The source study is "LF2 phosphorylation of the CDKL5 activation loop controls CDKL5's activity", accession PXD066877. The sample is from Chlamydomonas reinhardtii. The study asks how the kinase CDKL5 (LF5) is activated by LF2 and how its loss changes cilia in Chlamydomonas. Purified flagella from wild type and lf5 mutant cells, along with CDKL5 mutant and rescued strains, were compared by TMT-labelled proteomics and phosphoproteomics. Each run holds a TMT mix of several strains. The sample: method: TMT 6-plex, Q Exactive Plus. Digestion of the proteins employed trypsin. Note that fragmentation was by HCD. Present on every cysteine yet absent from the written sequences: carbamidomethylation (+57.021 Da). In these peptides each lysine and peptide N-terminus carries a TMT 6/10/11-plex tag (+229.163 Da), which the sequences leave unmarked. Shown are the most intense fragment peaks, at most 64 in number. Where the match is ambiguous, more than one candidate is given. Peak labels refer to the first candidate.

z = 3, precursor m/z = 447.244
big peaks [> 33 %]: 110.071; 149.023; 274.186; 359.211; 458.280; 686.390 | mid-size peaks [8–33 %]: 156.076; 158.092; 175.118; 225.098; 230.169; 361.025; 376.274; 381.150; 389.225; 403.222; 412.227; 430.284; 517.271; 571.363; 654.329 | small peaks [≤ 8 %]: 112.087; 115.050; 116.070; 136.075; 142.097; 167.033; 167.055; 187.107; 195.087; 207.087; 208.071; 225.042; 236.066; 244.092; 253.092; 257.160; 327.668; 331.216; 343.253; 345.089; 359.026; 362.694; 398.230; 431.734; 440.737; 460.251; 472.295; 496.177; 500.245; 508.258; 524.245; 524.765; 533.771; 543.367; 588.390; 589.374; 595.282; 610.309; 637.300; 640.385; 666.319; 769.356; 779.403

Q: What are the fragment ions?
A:
imm H: 110.071
imm R-NH3: 112.087
y1-NH3+: 158.092
y1+: 175.118
int(HG): 195.087
int(N(deam)H-CO): 225.098
whole tag: 230.169
int(GAD): 244.092
int(N(deam)H): 253.092
y2-NH3+: 257.160
y2+: 274.186
y6++: 327.668
a1+: 331.216
b1+: 359.211
int(N(deam)HGA): 381.150
b5-H2O++: 403.222
b5++: 412.227
a2+: 430.284
b6-H2O++: 431.734
b6++: 440.737
b2+: 458.280
y4+: 460.251
y5-NH3+: 500.245
y5+: 517.271
b8-H2O++: 524.765
b8++: 533.771
a3+: 543.367
b3+: 571.363
y6-NH3+: 637.300
y6+: 654.329
b4+: 686.390
y7+: 769.356

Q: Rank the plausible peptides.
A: EVLN(deam)HGADVR, almost certain, 99%